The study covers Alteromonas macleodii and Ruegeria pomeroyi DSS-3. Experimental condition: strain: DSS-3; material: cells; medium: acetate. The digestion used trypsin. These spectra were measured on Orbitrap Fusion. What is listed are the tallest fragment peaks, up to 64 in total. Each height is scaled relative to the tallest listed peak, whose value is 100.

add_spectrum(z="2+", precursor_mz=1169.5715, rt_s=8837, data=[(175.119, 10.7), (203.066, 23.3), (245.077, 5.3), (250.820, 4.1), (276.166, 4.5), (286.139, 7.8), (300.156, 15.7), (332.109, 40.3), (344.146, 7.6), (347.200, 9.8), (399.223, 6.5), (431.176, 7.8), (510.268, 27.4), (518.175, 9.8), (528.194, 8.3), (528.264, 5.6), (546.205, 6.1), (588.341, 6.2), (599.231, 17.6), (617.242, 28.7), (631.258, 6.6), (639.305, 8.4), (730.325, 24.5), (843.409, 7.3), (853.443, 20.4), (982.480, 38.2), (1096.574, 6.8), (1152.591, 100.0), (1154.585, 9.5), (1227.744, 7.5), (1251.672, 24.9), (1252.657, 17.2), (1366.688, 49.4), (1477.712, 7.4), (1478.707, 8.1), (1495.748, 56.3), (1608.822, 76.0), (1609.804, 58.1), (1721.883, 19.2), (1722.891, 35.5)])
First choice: SDEVDALLEDVGIETLEYATR
Est. probability: 99%
Modified residues: none
Molecular formula: C100H160N24O40
Monoisotopic mass: 2337.1224 Da
Precursor mass error: +2.6 ppm
Bonds covered: 17 of 20
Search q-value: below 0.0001
From protein: DUF5655 domain-containing protein (SPO1925, Q5LS46)
Protein positions: 238-258
Taxon: Ruegeria pomeroyi
Measured neutral mass: 2337.128 Da
Order taken from the database: S1-D2, G12-I13, T15-L16
Ions assigned: [(175.119, "y1"), (203.066, "b2"), (245.077, "int(DE)"), (276.166, "y2"), (286.139, "int(VDA)"), (300.156, "int(DAL)"), (332.109, "b3"), (344.146, "int(DEV)"), (347.200, "y3"), (399.223, "int(VDAL)"), (431.176, "b4"), (510.268, "y4"), (528.194, "b5-H2O"), (546.205, "b5"), (599.231, "b6-H2O"), (617.242, "b6"), (639.305, "y5"), (730.325, "b7"), (843.409, "b8"), (853.443, "y7"), (982.480, "y8"), (1152.591, "y10"), (1251.672, "y11"), (1366.688, "y12"), (1477.712, "y13-H2O"), (1478.707, "y13-NH3"), (1608.822, "y14"), (1721.883, "y15"), (1722.891, "y15 M+1")]